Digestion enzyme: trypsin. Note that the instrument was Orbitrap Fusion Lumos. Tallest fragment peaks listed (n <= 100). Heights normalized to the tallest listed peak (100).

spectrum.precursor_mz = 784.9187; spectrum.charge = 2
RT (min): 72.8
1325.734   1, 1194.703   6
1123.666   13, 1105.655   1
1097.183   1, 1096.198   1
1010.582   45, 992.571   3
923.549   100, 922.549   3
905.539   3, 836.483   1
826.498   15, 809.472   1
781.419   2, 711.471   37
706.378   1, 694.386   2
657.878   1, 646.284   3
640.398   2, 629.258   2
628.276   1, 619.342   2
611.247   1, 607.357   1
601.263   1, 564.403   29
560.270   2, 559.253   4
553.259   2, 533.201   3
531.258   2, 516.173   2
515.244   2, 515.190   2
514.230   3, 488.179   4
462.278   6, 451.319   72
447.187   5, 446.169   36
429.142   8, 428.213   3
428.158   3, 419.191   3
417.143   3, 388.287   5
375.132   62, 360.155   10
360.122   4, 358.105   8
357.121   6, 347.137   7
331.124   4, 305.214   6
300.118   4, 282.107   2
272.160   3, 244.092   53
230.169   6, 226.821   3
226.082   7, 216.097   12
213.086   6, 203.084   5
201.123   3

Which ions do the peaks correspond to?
{"201.123": "internal-LS", "203.084": "internal-MA", "213.086": "internal-PD", "216.097": "a2", "226.082": "b2-H2O", "244.092": "b2", "272.160": "internal-ALS", "282.107": "internal-SPD-H2O", "300.118": "internal-SPD", "305.214": "tag ion", "347.137": "a3", "357.121": "b3-H2O", "358.105": "b3-NH3", "360.155": "internal-PDF", "375.132": "b3", "428.158": "b4-H2O", "429.142": "b4-NH3", "446.169": "b4", "447.187": "internal-SPDF", "451.319": "y1", "462.278": "y5(2+)", "531.258": "a5", "559.253": "b5", "564.403": "y2", "628.276": "b6-H2O", "629.258": "b6-NH3", "646.284": "b6", "711.471": "y3", "809.472": "y4-NH3", "826.498": "y4", "905.539": "y5-H2O", "923.549": "y5", "992.571": "y6-H2O", "1010.582": "y6", "1105.655": "y7-H2O", "1123.666": "y7", "1194.703": "y8", "1325.734": "y9"}

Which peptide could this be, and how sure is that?
NEMALSPDFIK(+304.21) (confident)

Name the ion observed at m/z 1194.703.
For m/z 1194.703, the assignment is y8: the last 8 residues (ALSPDFIK), charge 1+.